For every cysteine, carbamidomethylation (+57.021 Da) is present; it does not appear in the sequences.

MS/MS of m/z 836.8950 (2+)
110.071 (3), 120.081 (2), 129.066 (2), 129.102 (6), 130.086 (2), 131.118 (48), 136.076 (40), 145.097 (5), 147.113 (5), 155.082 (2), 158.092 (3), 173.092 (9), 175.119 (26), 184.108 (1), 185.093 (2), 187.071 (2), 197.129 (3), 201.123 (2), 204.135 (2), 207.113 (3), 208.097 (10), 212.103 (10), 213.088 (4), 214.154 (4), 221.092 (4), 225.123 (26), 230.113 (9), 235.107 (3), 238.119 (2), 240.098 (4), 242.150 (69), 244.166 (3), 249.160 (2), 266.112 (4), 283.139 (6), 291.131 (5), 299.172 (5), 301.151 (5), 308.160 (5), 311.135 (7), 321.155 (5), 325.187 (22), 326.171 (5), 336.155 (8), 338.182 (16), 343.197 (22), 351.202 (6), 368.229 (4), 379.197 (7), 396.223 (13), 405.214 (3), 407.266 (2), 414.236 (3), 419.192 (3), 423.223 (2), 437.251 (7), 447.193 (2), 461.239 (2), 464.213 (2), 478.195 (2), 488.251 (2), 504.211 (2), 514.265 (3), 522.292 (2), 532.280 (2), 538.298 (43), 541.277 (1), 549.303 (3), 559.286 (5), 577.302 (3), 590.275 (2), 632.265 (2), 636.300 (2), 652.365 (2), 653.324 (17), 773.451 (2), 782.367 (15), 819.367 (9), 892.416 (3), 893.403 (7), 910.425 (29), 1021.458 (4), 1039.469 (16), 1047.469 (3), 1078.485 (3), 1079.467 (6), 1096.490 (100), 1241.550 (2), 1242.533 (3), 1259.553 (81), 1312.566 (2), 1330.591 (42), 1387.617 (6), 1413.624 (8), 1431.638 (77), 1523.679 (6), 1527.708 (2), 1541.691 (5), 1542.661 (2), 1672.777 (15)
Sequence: LQTAYGEQEDTVYR (prob. 99%)
Precursor error: +0.8 ppm; Cleavages seen: 12 of 13; Neutral mass: 1671.775 Da; Peptide ends: one end was not made by the enzyme; Order not shown by the fragments: L1-Q2
Peak identities:
y1 +R: 175.119
y2 +Y: 338.182
y3 +V: 437.251
y4 +T: 538.298
y5 +D: 653.324
y6 +E: 782.367
y7 +Q: 910.425
y8 +E: 1039.469
y9 +G: 1096.490
y10 +Y: 1259.553
y11 +A: 1330.591
y12 +T: 1431.638
b2 +LQ: 242.150
b3 +T: 343.197
b4 +A: 414.236
b5 +Y: 577.302
y1-NH3: 158.092
y2-NH3: 321.155
y5-NH3: 636.300
y7-H2O: 892.416
y7-NH3: 893.403
y8-H2O: 1021.458
y9-H2O: 1078.485
y9-NH3: 1079.467
y10-H2O: 1241.550
y10-NH3: 1242.533
y12-H2O: 1413.624
y13-H2O: 1541.691
y13-NH3: 1542.661
b2-NH3: 225.123
b3-H2O: 325.187
b3-NH3: 326.171
b4-H2O: 396.223
b5-H2O: 559.286
a2: 214.154
a5: 549.303
precursor: 1672.777
int TA-CO: 145.097
int TA-H2O: 155.082
int TA: 173.092
int GE: 187.071
int TV: 201.123
int AY-CO: 207.113
int QT-H2O: 212.103
int YG: 221.092
int QT: 230.113
int AY: 235.107
int QTA-H2O: 283.139
int QTA: 301.151
int TAY: 336.155
int QTAY: 464.213
int YGEQ: 478.195
imm. Y: 136.076

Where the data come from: The study's record names Spodoptera frugiperda and Trichoplusia ni. Sample conditions: strain: Sf21; material: cells; extract: tryptic peptides, high pH reversed-phase prefractionated; method: MaxQuant Andromeda peak list, HCD FTMS. Digestion: trypsin. Where isotope peaks gave a fragment's charge, it was converted to its singly charged m/z.